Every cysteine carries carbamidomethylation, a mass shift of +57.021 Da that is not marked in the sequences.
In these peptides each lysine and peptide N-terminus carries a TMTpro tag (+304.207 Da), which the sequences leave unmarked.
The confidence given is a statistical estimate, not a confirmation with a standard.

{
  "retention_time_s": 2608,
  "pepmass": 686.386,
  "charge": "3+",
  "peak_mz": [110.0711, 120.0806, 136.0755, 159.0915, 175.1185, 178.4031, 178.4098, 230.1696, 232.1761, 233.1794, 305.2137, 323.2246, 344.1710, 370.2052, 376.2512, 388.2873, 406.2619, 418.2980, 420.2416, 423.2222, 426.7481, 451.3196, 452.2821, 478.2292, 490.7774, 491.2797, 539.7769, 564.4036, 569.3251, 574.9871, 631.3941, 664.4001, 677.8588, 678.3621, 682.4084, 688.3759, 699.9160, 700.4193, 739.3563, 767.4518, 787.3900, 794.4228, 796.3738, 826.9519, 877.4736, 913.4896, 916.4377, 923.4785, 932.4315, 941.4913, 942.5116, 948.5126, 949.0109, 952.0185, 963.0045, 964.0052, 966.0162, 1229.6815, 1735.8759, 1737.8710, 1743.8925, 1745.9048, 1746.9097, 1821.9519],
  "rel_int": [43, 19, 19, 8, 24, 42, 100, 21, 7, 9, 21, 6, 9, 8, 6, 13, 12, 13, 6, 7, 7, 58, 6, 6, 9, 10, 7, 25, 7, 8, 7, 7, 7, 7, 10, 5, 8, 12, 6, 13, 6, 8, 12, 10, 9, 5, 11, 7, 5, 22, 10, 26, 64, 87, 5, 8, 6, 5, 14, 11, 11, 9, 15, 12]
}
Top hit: TYLFKGSQYWR
Match probability: 99%
Elemental formula: C86[13C]14H147N19[15N]4O23 | Matched intensity: 18% | Taxon: Homo sapiens
Assignments: Imm-F at 120.0806 | Imm-Y at 136.0755 | Imm-W at 159.0915 | y_1 at 175.1185 | intact tag at 305.2137 | y_2-NH3 at 344.1710 | b_1 at 406.2619 | b_2 at 569.3251 | b_5++ at 631.3941 | b_3-H2O at 664.4001 | b_3 at 682.4084 | y_8++ at 688.3759 | y_5 at 739.3563 | b_8++ at 767.4518 | y_6 at 796.3738

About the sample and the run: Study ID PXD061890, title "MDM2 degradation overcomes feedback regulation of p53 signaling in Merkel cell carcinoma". The biological source of the sample is Homo sapiens. The digesting enzyme was trypsin. Tandem mass spectra were obtained on Orbitrap Fusion Lumos by means of HCD fragmentation.